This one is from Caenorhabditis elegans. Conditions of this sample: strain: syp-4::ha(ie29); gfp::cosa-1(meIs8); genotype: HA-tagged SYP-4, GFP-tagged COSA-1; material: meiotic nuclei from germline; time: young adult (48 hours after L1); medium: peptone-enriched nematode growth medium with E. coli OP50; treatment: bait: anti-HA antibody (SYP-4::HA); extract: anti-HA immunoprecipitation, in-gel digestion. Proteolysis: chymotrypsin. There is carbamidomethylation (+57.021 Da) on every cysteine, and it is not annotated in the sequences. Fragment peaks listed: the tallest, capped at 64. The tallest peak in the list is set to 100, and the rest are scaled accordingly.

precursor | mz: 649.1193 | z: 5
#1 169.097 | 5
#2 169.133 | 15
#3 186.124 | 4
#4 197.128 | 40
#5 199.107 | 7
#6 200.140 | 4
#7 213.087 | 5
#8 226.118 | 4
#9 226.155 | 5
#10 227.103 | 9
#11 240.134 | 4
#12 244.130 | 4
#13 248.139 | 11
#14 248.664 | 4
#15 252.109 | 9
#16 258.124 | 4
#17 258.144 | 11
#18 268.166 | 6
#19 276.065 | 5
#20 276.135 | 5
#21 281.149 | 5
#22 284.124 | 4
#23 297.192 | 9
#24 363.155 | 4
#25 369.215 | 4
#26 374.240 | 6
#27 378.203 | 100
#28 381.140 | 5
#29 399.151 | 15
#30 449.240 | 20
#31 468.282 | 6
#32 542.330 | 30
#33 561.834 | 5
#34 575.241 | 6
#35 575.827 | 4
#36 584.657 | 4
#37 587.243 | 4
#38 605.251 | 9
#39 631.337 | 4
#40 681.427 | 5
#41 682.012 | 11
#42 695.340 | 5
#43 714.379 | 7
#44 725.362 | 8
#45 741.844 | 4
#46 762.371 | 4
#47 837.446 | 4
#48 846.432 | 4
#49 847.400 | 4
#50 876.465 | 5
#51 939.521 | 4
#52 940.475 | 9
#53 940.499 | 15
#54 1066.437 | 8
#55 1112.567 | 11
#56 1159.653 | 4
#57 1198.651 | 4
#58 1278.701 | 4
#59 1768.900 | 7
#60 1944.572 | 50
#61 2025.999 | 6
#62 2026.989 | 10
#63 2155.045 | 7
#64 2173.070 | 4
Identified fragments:
374.240,y3 +KNL
542.330,y5 +PA
714.379,y7 +GD
940.475,y9 +PE
276.135,b2 +QF
682.012,b18+++
2173.070,b19 +E
258.124,b2-H2O
876.465,b16-NH3++
2025.999,b18-H2O
2026.989,b18-NH3
2155.045,b19-H2O
248.139,a2
Potential peptides:
1. QFPKEKVVGINEKGVDCDEEPEGDPAKNL (0.90)
Elemental formula: C139H221N37O50S | Matched intensity: 19% | Backbone bonds with an ion: 7 of 28 | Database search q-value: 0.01 | Organism: Caenorhabditis elegans | Precursor neutral mass: 3240.560 Da | Stretches of unproven order: Q1-F2, P3-D18, P21-E22, G23-D24, P25-A26, K27-L29